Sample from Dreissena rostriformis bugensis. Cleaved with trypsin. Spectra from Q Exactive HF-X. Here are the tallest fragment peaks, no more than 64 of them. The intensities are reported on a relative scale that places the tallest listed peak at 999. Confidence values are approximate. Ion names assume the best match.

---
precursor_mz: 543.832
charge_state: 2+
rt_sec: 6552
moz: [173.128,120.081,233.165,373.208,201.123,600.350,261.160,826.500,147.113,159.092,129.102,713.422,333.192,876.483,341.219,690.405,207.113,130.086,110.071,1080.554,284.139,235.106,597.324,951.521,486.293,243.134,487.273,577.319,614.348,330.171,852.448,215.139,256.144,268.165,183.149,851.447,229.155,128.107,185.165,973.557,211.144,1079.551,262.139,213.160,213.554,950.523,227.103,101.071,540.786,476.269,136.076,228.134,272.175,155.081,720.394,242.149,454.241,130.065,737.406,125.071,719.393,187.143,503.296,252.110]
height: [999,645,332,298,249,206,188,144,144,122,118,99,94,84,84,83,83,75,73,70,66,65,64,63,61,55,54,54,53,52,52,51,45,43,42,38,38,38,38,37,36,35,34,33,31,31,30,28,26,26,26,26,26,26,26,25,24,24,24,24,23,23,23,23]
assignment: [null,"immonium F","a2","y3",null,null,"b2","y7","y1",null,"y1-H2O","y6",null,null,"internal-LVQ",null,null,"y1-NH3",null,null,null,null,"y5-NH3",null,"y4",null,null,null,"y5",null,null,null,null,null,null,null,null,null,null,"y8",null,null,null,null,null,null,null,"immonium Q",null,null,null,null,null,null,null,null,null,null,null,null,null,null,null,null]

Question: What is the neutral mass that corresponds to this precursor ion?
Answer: (m/z − 1.00728) × 2 = 1085.649 Da.

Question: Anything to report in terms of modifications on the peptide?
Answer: No, there is none to report.

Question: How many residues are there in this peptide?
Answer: 9 residues in total.

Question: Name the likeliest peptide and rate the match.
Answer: LFLVQLPEK
Confidence: confident

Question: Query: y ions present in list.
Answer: y1, y3, y4, y5, y6, y7 and y8.

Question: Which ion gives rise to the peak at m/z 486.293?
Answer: The signal at m/z 486.293 corresponds to y4, namely the last 4 residues (LPEK), charge 1+.

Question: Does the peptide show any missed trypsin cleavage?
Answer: No.

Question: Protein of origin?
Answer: Cleavage and polyadenylation specificity factor subunit 5 (DPMN_177717, A0A9D4EAQ7, Dreissena polymorpha), residues 173 to 181.